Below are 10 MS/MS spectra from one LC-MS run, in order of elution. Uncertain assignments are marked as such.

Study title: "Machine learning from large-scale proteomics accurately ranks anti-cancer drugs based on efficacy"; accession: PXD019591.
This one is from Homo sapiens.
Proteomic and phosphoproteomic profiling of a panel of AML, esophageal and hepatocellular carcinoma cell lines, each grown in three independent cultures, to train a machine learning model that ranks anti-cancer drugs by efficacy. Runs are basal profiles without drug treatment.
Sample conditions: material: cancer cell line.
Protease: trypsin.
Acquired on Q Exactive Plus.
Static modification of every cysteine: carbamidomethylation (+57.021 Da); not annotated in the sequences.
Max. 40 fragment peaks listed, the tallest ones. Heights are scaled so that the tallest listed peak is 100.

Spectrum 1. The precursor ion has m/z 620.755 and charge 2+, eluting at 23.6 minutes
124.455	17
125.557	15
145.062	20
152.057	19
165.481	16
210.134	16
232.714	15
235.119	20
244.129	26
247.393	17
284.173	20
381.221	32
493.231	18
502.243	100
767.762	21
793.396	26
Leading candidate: SGVTNM(+15.99)SS(+79.97)PHK
Match probability: 60%
Runners-up: SGVTNM(+15.99)S(+79.97)SPHK (prob. 20%); SGVT(+79.97)NM(+15.99)SSPHK (prob. 10%)
Positional isomers that this scan does not fully resolve.
Peak identities, assuming the first:
y2: 284.173
y3: 381.221
b2: 145.062
b3: 244.129

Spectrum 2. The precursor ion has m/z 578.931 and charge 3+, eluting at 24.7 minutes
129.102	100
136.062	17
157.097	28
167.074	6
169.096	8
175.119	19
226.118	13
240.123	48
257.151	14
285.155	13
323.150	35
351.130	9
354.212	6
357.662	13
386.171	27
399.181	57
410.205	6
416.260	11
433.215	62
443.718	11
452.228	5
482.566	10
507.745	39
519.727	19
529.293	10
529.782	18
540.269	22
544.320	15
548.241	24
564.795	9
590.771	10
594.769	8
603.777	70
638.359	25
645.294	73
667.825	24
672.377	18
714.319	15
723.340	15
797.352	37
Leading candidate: GVQKPAGPSTS(+79.97)PDGNSR
Match probability: 95%
Runners-up: none
Molecular formula: C67H112N23O29P
Peak identities:
y1: 175.119
y4: 433.215
y5: 548.241
y6: 645.294
y6++: 323.150
b2: 157.097
b3: 285.155
b7: 638.359
y7-H3PO4: 714.319
y7-H3PO4++: 357.662
a2: 129.102
int(PA): 169.096
int(PAG): 226.118
int(QKP): 354.212
int(PAGPS): 410.205

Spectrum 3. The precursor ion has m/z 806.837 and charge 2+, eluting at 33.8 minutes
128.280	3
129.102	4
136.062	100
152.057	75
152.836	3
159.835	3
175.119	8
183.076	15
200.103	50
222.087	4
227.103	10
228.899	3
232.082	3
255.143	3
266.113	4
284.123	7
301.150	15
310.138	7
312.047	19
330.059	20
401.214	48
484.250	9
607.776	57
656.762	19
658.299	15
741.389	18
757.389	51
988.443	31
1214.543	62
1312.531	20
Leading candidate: AQTPESCGSLT(+79.97)PER
Match probability: 95%
Runners-up: none
Molecular formula: C61H102N19O28PS
Peak identities:
y1: 175.119
y3: 401.214
y11: 1312.531
y11++: 656.762
b2: 200.103
b3: 301.150
y4-H3PO4: 484.250
y7-H3PO4: 741.389
y9-H3PO4: 988.443
y11-H3PO4: 1214.543
y11-H3PO4++: 607.776
y12-H3PO4++: 658.299
b2-NH3: 183.076
b3-NH3: 284.123
int(PE): 227.103

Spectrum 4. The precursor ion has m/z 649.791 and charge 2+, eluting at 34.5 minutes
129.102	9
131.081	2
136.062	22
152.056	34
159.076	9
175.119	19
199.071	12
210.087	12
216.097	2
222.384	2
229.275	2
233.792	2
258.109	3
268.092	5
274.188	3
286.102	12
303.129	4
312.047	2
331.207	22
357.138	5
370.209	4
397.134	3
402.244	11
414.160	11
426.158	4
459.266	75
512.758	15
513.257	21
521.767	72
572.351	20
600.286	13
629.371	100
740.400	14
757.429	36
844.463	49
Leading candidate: ASS(+79.97)ESQGLGAGVR
Match probability: 98%
Runners-up: none
Molecular formula: C48H84N17O23P
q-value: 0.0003
Peak identities:
y1: 175.119
y2: 274.188
y3: 331.207
y4: 402.244
y5: 459.266
y6: 572.351
y7: 629.371
y8: 757.429
y9: 844.463
b2: 159.076
y8-NH3: 740.400
y11-H3PO4++: 521.767
b4-H3PO4: 357.138
a2: 131.081
int(SQ): 216.097

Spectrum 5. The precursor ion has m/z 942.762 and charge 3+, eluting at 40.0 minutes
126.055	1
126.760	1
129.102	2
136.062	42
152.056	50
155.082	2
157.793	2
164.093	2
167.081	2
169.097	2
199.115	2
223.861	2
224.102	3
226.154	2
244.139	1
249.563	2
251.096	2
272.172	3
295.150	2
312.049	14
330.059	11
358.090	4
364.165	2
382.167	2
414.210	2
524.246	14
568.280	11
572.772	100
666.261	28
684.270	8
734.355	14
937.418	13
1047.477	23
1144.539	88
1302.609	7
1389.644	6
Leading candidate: RSS(+79.97)TATPGVTSGPSASGTPPSEGGGGSFPR
Match probability: 45%
Runners-up: RSST(+79.97)ATPGVTSGPSASGTPPSEGGGGSFPR (prob. 25%); RS(+79.97)STATPGVTSGPSASGTPPSEGGGGSFPR (prob. 10%); RSSTAT(+79.97)PGVTSGPSASGTPPSEGGGGSFPR (prob. 10%)
Positional isomers that this scan does not fully resolve.
Peak identities, assuming the first:
y2: 272.172
y8: 734.355
y11: 1047.477
y11++: 524.246
y12: 1144.539
y12++: 572.772
y14: 1302.609
y15: 1389.644
b2: 244.139
b6: 684.270
b9: 937.418
b4-H3PO4: 414.210
b6-H2O: 666.261
b7-H2O++: 382.167
int(PG): 155.082

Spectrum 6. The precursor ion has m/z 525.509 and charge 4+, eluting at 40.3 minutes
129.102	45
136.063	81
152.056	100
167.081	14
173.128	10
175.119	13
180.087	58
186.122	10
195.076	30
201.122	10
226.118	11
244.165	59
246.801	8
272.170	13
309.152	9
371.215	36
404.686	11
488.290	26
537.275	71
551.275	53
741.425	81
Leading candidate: KGS(+79.97)DALRPPVPQGEDEVPK
Match probability: 60%
Runners-up: none
Peak identities:
y2: 244.165
b2: 186.122
b7++: 404.686
b10++: 551.275
y1-H2O: 129.102

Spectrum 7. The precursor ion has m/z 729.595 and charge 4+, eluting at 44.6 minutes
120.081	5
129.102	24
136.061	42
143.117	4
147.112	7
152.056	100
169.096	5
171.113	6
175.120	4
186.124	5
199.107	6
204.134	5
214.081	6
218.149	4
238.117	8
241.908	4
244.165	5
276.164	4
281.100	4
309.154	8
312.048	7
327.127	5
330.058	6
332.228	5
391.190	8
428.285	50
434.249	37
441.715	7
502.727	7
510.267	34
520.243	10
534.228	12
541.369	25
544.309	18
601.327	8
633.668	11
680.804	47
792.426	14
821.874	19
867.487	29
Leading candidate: TPEKLDNT(+79.97)PASPPRS(+79.97)PAEPNDIPIAK
Match probability: 45%
Runners-up: TPEKLDNTPAS(+79.97)PPRS(+79.97)PAEPNDIPIAK (prob. 35%)
Positional isomers that this scan does not fully resolve.
Peak identities, assuming the first:
y1: 147.112
y2: 218.149
y4: 428.285
y5: 541.369
y8: 867.487
y8++: 434.249
b2: 199.107
y1-H2O: 129.102
y15-H3PO4++: 792.426
b5-H2O++: 276.164
b7-NH3++: 391.190
a2: 171.113
int(PND): 327.127

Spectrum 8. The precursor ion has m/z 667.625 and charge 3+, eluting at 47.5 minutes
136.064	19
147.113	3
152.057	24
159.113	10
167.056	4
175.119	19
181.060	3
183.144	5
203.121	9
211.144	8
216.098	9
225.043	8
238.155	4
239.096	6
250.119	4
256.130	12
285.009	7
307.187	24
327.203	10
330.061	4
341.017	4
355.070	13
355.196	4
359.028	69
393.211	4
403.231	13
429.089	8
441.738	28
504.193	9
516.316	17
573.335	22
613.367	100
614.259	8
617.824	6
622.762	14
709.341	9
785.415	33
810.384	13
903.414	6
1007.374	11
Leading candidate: SQSSHSYDDS(+79.97)TLPLIDR
Match probability: 50%
Runners-up: SQSSHSYDDST(+79.97)LPLIDR (prob. 35%)
Positional isomers that this scan does not fully resolve.
Peak identities, assuming the first:
y1: 175.119
y3: 403.231
y4: 516.316
y5: 613.367
y5++: 307.187
b2: 216.098
b6: 614.259
b9: 1007.374
b9++: 504.193

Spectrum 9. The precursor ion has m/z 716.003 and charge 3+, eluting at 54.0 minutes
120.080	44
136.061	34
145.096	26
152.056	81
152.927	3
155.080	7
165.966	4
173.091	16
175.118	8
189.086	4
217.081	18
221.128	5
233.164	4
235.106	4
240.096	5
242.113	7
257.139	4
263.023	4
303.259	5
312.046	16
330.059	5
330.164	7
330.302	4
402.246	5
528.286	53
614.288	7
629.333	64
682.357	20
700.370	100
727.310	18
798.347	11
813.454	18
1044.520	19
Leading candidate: ATSEIFHSQSFLATGS(+79.97)NLR
Match probability: 90%
Runners-up: none
Molecular formula: C90H141N26O33P
Peak identities:
y1: 175.118
y3: 402.246
y6: 727.310
y7: 798.347
b2: 173.091
y5-H3PO4: 528.286
y6-H3PO4: 629.333
y7-H3PO4: 700.370
y8-H3PO4: 813.454
b2-H2O: 155.080
b3-H2O: 242.113
a2: 145.096
int(TS): 189.086
int(SE): 217.081
int(SF): 235.106
int(SEI): 330.164
F immonium: 120.080

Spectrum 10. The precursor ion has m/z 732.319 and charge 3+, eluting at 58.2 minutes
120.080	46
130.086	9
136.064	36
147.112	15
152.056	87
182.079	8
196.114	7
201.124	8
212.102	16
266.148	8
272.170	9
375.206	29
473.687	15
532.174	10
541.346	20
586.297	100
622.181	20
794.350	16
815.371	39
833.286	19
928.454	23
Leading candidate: S(+79.97)HSTEPNLSSFLNDPNPMK
Match probability: 50%
Runners-up: SHS(+79.97)TEPNLSSFLNDPNPMK (prob. 30%); SHST(+79.97)EPNLSSFLNDPNPMK (prob. 10%)
Positional isomers that this scan does not fully resolve.
Peak identities, assuming the first:
y1: 147.112
y3: 375.206
y5: 586.297
y7: 815.371
y8: 928.454
b5: 622.181
b7: 833.286
b8++: 473.687
y1-NH3: 130.086
int(LS): 201.124
int(PN): 212.102
F immonium: 120.080